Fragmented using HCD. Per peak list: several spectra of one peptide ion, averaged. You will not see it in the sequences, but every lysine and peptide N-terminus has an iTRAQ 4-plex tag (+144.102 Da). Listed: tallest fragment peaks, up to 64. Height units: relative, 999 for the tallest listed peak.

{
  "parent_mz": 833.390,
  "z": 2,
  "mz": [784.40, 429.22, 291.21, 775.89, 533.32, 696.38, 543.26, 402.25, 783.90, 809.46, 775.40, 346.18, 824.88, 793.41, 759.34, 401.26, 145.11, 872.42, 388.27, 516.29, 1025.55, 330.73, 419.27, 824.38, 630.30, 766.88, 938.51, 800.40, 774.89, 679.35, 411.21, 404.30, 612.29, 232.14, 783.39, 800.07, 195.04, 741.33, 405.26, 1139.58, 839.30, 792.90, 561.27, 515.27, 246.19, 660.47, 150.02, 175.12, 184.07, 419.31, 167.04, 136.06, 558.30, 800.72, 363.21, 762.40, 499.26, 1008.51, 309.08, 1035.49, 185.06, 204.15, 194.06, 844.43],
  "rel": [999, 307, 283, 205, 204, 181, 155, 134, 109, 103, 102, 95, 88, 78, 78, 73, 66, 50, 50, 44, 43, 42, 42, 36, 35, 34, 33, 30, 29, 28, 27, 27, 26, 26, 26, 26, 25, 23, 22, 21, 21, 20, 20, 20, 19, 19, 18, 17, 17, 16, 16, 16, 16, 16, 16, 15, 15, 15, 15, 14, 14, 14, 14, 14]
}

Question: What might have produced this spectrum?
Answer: SNT[Phospho]NSELYNQK [98%]

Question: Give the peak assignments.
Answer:
784.40: prec-H3PO4(2+)
429.22: b3-H3PO4
291.21: y1
533.32: y3
696.38: y4
543.26: b4-H3PO4
402.25: y2-NH3
809.46: y5
346.18: b2
824.88: prec-NH3(2+)
759.34: b6-H3PO4
401.26: y2-H2O
145.11: tag ion
872.42: b7-H3PO4
516.29: y3-NH3
1025.55: y7
419.27: y2
824.38: prec-H2O(2+)
630.30: b5-H3PO4
938.51: y6
679.35: y4-NH3
232.14: b1
1139.58: y8
839.30: b6-H2O
1008.51: y7-NH3
1035.49: b8-H3PO4
204.15: a1

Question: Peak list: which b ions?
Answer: b1 and b2.

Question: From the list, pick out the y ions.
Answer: y1, y2, y3, y4, y5, y6, y7 and y8.